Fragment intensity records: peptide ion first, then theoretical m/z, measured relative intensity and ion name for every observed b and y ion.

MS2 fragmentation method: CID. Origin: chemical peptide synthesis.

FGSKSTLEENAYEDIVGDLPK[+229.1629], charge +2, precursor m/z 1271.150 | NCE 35
m/z=376.276 relInt=22 ann=y1
m/z=473.328 relInt=68 ann=y2
m/z=507.256 relInt=2 ann=b5
m/z=547.262 relInt=1 ann=b10++
m/z=582.780 relInt=6 ann=b11++
m/z=586.413 relInt=77 ann=y3
m/z=608.304 relInt=8 ann=b6
m/z=664.312 relInt=16 ann=b12++
m/z=689.377 relInt=2 ann=y10++
m/z=701.440 relInt=8 ann=y4
m/z=721.388 relInt=12 ann=b7
m/z=728.833 relInt=3 ann=b13++
m/z=758.461 relInt=30 ann=y5
m/z=781.917 relInt=5 ann=y12++
m/z=786.347 relInt=2 ann=b14++
m/z=842.889 relInt=4 ann=b15++
m/z=846.438 relInt=4 ann=y13++
m/z=850.430 relInt=30 ann=b8
m/z=857.529 relInt=23 ann=y6
m/z=892.423 relInt=3 ann=b16++
m/z=910.959 relInt=4 ann=y14++
m/z=920.934 relInt=12 ann=b17++
m/z=967.501 relInt=6 ann=y15++
m/z=970.613 relInt=44 ann=y7
m/z=978.447 relInt=7 ann=b18++
m/z=979.473 relInt=34 ann=b9
m/z=1018.025 relInt=10 ann=y16++
m/z=1034.989 relInt=7 ann=b19++
m/z=1061.541 relInt=5 ann=y17++
m/z=1083.516 relInt=9 ann=b20++
m/z=1085.640 relInt=46 ann=y8
m/z=1093.516 relInt=30 ann=b10
m/z=1125.589 relInt=5 ann=y18++
m/z=1164.553 relInt=39 ann=b11
m/z=1169.105 relInt=6 ann=y19++
m/z=1197.615 relInt=7 ann=y20++
m/z=1214.683 relInt=32 ann=y9
m/z=1327.616 relInt=23 ann=b12
m/z=1377.746 relInt=17 ann=y10
m/z=1448.783 relInt=13 ann=y11
m/z=1456.659 relInt=25 ann=b13
m/z=1562.826 relInt=17 ann=y12
m/z=1571.686 relInt=72 ann=b14
m/z=1684.770 relInt=27 ann=b15
m/z=1691.869 relInt=12 ann=y13
m/z=1783.839 relInt=38 ann=b16
m/z=1820.911 relInt=7 ann=y14
m/z=1840.860 relInt=8 ann=b17
m/z=1933.996 relInt=3 ann=y15
m/z=1955.887 relInt=100 ann=b18

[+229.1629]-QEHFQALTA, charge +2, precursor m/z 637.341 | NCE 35
m/z=386.203 relInt=1 ann=b4++
m/z=450.232 relInt=24 ann=b5++
m/z=485.751 relInt=100 ann=b6++
m/z=487.271 relInt=2 ann=b2
m/z=503.282 relInt=1 ann=y5
m/z=542.293 relInt=80 ann=b7++
m/z=592.817 relInt=41 ann=b8++
m/z=624.330 relInt=5 ann=b3
m/z=771.399 relInt=6 ann=b4
m/z=899.457 relInt=5 ann=b5
m/z=970.494 relInt=3 ann=b6
m/z=1083.578 relInt=1 ann=b7

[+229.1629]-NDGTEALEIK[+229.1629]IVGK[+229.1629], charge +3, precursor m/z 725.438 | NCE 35
m/z=344.213 relInt=5 ann=b1
m/z=376.276 relInt=16 ann=y1
m/z=433.297 relInt=36 ann=y2
m/z=459.240 relInt=49 ann=b2
m/z=501.857 relInt=23 ann=y5++
m/z=516.262 relInt=4 ann=b3
m/z=532.366 relInt=38 ann=y3
m/z=558.399 relInt=49 ann=y6++
m/z=617.309 relInt=5 ann=b4
m/z=622.921 relInt=18 ann=y7++
m/z=645.450 relInt=27 ann=y4
m/z=679.463 relInt=9 ann=y8++
m/z=714.981 relInt=28 ann=y9++
m/z=746.352 relInt=14 ann=b5
m/z=765.432 relInt=77 ann=b10++
m/z=779.503 relInt=10 ann=y10++
m/z=817.389 relInt=11 ann=b6
m/z=821.974 relInt=47 ann=b11++
m/z=830.026 relInt=6 ann=y11++
m/z=858.537 relInt=100 ann=y12++
m/z=871.509 relInt=50 ann=b12++
m/z=900.019 relInt=16 ann=b13++
m/z=916.051 relInt=16 ann=y13++
m/z=930.473 relInt=13 ann=b7
m/z=1002.708 relInt=16 ann=y5
m/z=1059.516 relInt=23 ann=b8
m/z=1115.792 relInt=4 ann=y6
m/z=1172.600 relInt=6 ann=b9
m/z=1244.834 relInt=2 ann=y7
m/z=1357.918 relInt=1 ann=y8
m/z=1428.955 relInt=2 ann=y9
m/z=1557.998 relInt=1 ann=y10

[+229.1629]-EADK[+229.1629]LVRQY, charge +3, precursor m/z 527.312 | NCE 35
m/z=182.081 relInt=6 ann=y1
m/z=310.140 relInt=4 ann=y2
m/z=339.700 relInt=1 ann=y5++
m/z=359.213 relInt=12 ann=b1
m/z=430.250 relInt=33 ann=b2
m/z=451.771 relInt=42 ann=b4++
m/z=466.241 relInt=14 ann=y3
m/z=508.313 relInt=68 ann=b5++
m/z=545.277 relInt=83 ann=b3
m/z=557.847 relInt=100 ann=b6++
m/z=565.309 relInt=6 ann=y4
m/z=575.843 relInt=7 ann=y7++
m/z=611.361 relInt=35 ann=y8++
m/z=635.898 relInt=29 ann=b7++
m/z=678.393 relInt=10 ann=y5
m/z=699.927 relInt=3 ann=b8++

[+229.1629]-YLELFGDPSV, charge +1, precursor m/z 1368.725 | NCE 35
m/z=506.318 relInt=2 ann=b2
m/z=635.360 relInt=9 ann=b3
m/z=748.444 relInt=10 ann=b4
m/z=895.513 relInt=11 ann=b5
m/z=952.534 relInt=5 ann=b6
m/z=1067.561 relInt=100 ann=b7
m/z=1251.646 relInt=3 ann=b9

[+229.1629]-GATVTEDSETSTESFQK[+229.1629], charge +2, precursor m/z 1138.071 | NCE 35
m/z=358.229 relInt=7 ann=b2
m/z=376.276 relInt=9 ann=y1
m/z=459.276 relInt=26 ann=b3
m/z=504.334 relInt=12 ann=y2
m/z=558.345 relInt=21 ann=b4
m/z=651.403 relInt=16 ann=y3
m/z=659.393 relInt=10 ann=b5
m/z=738.435 relInt=52 ann=y4
m/z=744.357 relInt=7 ann=y11++
m/z=788.435 relInt=20 ann=b6
m/z=808.878 relInt=2 ann=y12++
m/z=859.402 relInt=6 ann=y13++
m/z=867.477 relInt=13 ann=y5
m/z=903.462 relInt=100 ann=b7
m/z=908.936 relInt=3 ann=y14++
m/z=959.460 relInt=4 ann=y15++
m/z=968.525 relInt=22 ann=y6
m/z=990.494 relInt=12 ann=b8
m/z=1055.557 relInt=34 ann=y7
m/z=1119.537 relInt=65 ann=b9
m/z=1156.605 relInt=28 ann=y8
m/z=1220.584 relInt=19 ann=b10
m/z=1285.647 relInt=5 ann=y9
m/z=1307.616 relInt=6 ann=b11
m/z=1372.679 relInt=83 ann=y10
m/z=1408.664 relInt=2 ann=b12
m/z=1487.706 relInt=20 ann=y11
m/z=1537.707 relInt=25 ann=b13
m/z=1616.749 relInt=12 ann=y12
m/z=1717.797 relInt=28 ann=y13
m/z=1771.807 relInt=7 ann=b15
m/z=1816.865 relInt=7 ann=y14
m/z=1899.866 relInt=9 ann=b16
m/z=1917.913 relInt=7 ann=y15
m/z=1988.950 relInt=3 ann=y16

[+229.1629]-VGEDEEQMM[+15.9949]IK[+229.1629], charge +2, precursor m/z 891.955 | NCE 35
m/z=376.276 relInt=40 ann=y1
m/z=515.303 relInt=20 ann=b3
m/z=630.330 relInt=100 ann=b4
m/z=759.372 relInt=20 ann=b5
m/z=1153.579 relInt=60 ann=y7
m/z=1407.633 relInt=20 ann=b10